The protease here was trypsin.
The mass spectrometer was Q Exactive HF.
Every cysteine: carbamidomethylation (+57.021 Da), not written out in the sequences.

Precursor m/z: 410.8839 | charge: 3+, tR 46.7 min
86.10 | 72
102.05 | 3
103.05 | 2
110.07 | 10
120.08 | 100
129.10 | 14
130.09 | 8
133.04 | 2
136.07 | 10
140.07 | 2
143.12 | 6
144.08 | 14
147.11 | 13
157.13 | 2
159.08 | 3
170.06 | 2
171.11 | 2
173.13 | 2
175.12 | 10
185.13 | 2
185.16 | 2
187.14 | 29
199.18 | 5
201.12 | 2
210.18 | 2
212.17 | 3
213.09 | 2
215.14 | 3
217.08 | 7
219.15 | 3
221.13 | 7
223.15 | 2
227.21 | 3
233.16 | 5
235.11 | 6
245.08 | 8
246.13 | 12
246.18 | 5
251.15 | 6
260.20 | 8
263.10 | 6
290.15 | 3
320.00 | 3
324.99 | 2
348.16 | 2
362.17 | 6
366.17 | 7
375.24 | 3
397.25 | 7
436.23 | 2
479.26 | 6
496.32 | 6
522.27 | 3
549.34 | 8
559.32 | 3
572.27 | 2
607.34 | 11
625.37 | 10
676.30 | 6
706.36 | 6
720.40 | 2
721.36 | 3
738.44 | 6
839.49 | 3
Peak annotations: y1+ (147.11); y2+ (260.20); y3+ (397.25); y4+ (496.32); y5+ (625.37); y6+ (738.44); y7+ (839.49); b2+ (263.10); y1-H2O+ (129.10); y1-NH3+ (130.09); a2+ (235.11); TI-CO internal (187.14); TI internal (215.14); DE-CO internal (217.08); HI-CO internal (223.15); DE internal (245.08); HI internal (251.15); EVH-H2O internal (348.16); EVH internal (366.17); IEVH internal (479.26); immonium L/I (86.10); immonium E (102.05); immonium H (110.07); immonium F (120.08)
Peptide candidates:
  FDETIEVHIK (secure, 99%)
Mods: none
Theoretical neutral mass: 1229.6292 Da
Intensity explained: 67%
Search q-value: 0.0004
Neutral mass: 1229.630 Da
Order not fixed by the main ion series: F1-D2